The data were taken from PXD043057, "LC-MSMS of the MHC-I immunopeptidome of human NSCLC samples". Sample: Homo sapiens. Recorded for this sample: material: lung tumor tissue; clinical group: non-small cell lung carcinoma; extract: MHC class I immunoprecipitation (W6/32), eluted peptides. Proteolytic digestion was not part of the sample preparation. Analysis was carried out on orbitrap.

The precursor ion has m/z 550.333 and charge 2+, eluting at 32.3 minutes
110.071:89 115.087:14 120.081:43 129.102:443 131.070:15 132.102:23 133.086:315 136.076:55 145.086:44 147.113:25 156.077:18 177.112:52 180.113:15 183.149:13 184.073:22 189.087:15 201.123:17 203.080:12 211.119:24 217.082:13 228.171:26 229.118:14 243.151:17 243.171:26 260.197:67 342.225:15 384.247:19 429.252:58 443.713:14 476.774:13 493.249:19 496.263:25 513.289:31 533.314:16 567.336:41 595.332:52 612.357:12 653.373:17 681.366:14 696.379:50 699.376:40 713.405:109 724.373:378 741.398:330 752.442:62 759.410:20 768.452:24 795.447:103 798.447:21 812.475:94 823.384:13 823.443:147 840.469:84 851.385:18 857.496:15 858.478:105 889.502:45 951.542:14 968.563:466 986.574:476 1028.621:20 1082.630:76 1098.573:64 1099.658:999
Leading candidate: ARREVEVKL [almost certain]
Chemical formula: C47H86N16O14 | Intensity explained: 53% | Backbone bonds with an ion: 7 of 8 | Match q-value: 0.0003 | From protein: Delta(14)-sterol reductase LBR (LBR, Q14739) | Species: Homo sapiens | Measured neutral mass: 1098.651 Da
Interpreted peaks: {"1099.66": "precursor", "968.56": "b8", "724.37": "b6-NH3", "741.40": "b6", "823.44": "b7-NH3", "713.41": "a6", "812.48": "a7", "840.47": "b7", "260.20": "y2", "595.33": "b5-NH3", "513.29": "b4", "243.17": "y2-NH3", "496.26": "b4-NH3", "211.12": "b2-NH3", "132.10": "y1", "1028.62": "y8", "384.25": "b3", "951.54": "b8-NH3", "612.36": "b5"}